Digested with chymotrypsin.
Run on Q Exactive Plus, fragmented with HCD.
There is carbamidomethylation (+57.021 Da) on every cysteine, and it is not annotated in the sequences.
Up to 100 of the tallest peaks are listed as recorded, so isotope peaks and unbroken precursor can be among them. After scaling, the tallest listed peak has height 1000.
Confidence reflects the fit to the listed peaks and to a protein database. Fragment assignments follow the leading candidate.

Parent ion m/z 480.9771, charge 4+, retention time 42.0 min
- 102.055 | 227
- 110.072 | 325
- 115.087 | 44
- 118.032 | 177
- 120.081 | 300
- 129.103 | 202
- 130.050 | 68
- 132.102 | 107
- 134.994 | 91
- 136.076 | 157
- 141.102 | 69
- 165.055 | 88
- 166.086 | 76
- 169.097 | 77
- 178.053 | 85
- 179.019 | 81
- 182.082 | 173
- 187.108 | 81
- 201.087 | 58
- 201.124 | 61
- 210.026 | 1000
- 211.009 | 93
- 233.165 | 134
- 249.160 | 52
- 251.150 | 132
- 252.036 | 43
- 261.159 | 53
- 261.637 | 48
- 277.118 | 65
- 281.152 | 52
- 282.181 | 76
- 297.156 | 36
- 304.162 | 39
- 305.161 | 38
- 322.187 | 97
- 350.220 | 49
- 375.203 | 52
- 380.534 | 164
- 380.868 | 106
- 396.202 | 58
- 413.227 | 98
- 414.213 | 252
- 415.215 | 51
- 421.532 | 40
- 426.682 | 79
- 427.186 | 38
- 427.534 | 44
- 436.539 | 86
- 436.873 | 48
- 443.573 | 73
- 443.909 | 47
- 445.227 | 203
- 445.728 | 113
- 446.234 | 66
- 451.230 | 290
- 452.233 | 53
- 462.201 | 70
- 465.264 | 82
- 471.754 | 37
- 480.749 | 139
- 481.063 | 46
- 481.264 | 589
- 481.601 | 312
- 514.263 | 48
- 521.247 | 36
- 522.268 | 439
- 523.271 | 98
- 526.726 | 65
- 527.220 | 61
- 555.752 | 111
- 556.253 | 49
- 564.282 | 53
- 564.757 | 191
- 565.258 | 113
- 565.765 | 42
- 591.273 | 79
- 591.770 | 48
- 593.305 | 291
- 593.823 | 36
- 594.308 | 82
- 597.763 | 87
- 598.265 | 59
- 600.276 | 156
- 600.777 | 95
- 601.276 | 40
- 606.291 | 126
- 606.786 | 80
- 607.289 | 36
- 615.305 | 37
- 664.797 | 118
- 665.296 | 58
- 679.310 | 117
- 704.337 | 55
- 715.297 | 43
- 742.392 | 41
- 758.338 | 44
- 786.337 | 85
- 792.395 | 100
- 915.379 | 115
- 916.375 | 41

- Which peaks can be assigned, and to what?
  102.055 [immonium E]; 110.072 [immonium H]; 120.081 [immonium F]; 136.076 [immonium Y]; 166.086 [y1]; 249.160 [a2]; 261.637 [y4 2+]; 297.156 [y5 2+]; 305.161 [y2-NH3]; 322.187 [y2]; 396.202 [b3-H2O]; 414.213 [b3]; 415.215 [b3 iso1]; 451.230 [y3]; 452.233 [y3 iso1]; 522.268 [y4]; 523.271 [y4 iso1]; 555.752 [b10-H2O 2+]; 556.253 [b10-H2O 2+ iso1]; 564.757 [b10 2+]; 565.258 [b10 2+ iso1]; 565.765 [b10 2+ iso2]; 591.273 [b11-H2O 2+]; 591.770 [b11-H2O 2+ iso1]; 593.305 [y5]; 594.308 [y5 iso1]; 600.276 [b11 2+]; 600.777 [b11 2+ iso1]; 601.276 [b11 2+ iso2]; 664.797 [b12 2+]; 665.296 [b12 2+ iso1]; 704.337 [y6-H2O]

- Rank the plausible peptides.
  1) LYHPDRN[+0.9840]SGSAEAAERF (confidence 90%)

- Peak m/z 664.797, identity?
  It is b12 2+ at m/z 664.797: the first 12 residues (LYHPDRNSGSAE), charge 2+.

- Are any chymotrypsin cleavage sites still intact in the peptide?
  2 altogether: after L1 and Y2.